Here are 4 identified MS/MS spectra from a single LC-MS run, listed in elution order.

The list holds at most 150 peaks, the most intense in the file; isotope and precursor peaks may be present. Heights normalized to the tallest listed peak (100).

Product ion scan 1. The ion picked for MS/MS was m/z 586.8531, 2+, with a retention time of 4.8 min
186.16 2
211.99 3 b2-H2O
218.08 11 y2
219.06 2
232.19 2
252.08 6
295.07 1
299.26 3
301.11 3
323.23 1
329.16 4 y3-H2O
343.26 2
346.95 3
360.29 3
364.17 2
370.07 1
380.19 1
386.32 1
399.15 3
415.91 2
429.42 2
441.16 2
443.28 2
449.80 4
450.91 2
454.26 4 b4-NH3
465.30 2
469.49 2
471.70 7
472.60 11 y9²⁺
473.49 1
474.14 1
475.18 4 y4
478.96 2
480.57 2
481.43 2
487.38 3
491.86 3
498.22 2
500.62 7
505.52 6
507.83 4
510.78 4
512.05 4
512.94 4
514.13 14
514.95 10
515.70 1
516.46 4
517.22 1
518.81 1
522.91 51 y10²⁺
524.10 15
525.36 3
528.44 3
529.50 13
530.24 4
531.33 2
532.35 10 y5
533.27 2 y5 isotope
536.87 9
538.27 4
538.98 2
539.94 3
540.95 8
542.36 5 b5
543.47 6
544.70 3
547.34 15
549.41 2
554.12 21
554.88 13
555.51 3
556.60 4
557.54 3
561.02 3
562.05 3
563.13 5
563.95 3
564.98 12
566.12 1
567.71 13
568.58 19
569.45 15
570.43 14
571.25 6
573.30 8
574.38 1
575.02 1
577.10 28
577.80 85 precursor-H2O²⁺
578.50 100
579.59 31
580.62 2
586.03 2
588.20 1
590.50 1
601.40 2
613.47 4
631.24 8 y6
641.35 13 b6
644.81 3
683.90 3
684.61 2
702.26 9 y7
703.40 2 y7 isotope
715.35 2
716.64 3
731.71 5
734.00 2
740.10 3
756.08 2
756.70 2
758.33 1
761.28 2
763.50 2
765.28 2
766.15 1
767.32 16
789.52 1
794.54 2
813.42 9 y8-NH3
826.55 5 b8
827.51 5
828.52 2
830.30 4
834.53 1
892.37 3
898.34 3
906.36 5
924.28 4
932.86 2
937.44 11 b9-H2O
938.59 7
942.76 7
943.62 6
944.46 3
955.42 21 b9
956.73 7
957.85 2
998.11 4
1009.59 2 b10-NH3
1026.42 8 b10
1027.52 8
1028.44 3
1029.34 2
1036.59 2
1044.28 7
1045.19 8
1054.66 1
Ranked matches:
* KTIQAVGKEAK (confidence 99%)
Matched intensity: 28% | Cleavages seen: 9 of 10

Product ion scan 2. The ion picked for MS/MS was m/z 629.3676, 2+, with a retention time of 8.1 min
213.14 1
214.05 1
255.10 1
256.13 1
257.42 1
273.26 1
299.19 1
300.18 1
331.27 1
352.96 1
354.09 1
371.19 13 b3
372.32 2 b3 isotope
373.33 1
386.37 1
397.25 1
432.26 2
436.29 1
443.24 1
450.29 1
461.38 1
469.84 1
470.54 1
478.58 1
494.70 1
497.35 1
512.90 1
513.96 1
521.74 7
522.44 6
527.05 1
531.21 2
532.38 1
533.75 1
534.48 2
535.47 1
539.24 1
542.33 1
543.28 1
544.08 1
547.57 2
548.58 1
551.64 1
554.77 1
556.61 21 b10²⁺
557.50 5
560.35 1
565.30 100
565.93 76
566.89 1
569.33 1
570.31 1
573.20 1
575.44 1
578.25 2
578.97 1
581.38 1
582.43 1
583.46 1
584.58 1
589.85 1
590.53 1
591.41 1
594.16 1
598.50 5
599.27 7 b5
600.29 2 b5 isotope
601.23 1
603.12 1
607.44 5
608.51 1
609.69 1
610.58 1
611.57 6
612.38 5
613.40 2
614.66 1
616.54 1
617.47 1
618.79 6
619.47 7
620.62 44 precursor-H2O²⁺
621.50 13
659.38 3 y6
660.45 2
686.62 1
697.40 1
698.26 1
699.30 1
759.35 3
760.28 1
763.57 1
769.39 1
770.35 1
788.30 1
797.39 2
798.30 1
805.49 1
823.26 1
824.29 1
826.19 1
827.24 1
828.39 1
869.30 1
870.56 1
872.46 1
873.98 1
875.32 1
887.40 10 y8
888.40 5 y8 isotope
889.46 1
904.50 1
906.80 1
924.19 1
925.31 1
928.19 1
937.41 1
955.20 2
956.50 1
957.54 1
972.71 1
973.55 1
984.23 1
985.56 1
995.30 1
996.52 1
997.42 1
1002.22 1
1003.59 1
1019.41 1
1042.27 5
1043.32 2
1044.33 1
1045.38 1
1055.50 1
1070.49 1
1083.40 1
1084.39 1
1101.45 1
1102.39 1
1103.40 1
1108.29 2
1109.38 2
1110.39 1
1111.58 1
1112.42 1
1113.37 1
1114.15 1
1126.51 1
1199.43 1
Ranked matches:
* RVDVEVVGTRK (confidence 99%)
Matched intensity: 24% | Cleavages seen: 3 of 10

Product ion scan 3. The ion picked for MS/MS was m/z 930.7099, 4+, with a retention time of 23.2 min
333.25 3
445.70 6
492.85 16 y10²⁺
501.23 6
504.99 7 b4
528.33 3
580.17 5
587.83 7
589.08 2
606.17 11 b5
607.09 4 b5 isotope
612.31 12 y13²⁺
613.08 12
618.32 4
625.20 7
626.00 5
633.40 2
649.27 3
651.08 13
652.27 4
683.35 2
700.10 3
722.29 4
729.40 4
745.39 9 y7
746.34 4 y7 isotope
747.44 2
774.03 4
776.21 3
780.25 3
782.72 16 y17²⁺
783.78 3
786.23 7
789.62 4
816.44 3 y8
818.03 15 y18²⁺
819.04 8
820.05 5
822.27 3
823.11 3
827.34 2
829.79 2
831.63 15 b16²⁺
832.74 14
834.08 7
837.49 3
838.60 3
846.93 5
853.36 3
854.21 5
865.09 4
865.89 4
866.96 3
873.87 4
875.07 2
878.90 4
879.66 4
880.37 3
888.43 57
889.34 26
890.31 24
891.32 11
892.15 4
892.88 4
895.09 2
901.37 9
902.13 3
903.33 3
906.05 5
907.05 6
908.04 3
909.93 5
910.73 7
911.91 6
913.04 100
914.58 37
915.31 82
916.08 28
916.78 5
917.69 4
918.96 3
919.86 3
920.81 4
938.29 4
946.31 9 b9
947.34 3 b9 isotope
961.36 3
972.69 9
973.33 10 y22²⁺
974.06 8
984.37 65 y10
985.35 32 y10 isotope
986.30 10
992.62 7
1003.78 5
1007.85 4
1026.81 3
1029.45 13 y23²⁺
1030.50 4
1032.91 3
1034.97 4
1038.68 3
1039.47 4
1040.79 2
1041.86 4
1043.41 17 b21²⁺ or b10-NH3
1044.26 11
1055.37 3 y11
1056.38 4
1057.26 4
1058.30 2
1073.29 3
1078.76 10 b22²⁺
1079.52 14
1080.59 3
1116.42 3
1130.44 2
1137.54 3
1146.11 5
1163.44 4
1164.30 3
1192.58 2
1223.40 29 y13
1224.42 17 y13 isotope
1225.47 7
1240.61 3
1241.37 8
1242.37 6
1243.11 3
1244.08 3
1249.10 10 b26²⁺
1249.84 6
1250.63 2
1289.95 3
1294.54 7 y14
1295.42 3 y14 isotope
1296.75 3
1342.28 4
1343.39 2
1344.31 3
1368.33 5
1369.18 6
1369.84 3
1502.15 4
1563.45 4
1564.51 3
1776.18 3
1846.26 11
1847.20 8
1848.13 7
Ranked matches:
* NGFWTPATANAQC(cam)DGALAPAAAPTAAPAAPAAPVVSSEK (confidence 90%)
Matched intensity: 27% | Cleavages seen: 13 of 38

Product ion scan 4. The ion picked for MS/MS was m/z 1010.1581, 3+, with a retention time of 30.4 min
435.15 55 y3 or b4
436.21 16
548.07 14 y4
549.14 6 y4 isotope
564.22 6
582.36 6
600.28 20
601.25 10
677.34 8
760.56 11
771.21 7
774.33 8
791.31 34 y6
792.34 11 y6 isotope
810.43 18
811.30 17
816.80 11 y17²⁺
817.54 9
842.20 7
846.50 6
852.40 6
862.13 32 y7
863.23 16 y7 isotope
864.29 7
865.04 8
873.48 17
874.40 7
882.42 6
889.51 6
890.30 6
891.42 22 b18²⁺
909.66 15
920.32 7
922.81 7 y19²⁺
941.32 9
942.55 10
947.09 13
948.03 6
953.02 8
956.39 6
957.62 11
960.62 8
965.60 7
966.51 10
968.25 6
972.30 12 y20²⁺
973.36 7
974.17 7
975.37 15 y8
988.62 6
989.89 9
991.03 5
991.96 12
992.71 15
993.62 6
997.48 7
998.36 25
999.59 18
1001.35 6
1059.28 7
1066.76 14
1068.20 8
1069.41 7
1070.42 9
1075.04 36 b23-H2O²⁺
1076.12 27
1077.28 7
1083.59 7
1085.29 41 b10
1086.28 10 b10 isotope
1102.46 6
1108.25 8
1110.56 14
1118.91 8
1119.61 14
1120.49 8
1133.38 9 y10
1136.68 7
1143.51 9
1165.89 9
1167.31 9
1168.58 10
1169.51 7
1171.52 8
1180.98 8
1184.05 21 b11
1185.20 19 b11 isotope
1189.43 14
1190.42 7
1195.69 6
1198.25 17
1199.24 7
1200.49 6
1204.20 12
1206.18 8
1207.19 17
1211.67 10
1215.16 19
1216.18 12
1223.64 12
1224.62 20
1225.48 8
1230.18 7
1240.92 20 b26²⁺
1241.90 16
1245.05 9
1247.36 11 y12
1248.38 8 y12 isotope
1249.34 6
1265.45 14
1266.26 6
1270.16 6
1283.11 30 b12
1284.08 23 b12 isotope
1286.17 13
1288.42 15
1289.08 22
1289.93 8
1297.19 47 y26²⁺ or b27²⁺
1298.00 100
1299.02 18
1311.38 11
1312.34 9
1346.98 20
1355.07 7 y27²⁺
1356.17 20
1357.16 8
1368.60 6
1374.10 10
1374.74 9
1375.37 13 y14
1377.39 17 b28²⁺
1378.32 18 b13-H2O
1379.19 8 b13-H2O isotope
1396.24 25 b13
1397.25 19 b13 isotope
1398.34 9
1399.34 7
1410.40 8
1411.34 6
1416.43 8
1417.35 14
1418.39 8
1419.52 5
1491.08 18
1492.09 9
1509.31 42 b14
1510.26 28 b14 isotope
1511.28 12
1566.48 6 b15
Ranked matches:
* ATFDFSDDSVVVIIGSGAGGGTLANELC(cam)QK (confidence 99%)
Matched intensity: 35% | Cleavages seen: 15 of 29

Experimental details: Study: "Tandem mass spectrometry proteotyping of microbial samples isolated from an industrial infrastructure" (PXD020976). Enzyme used for proteolysis: trypsin. MS/MS acquired on LTQ Orbitrap. Low-resolution MS/MS; allow 0.5 m/z on fragment masses.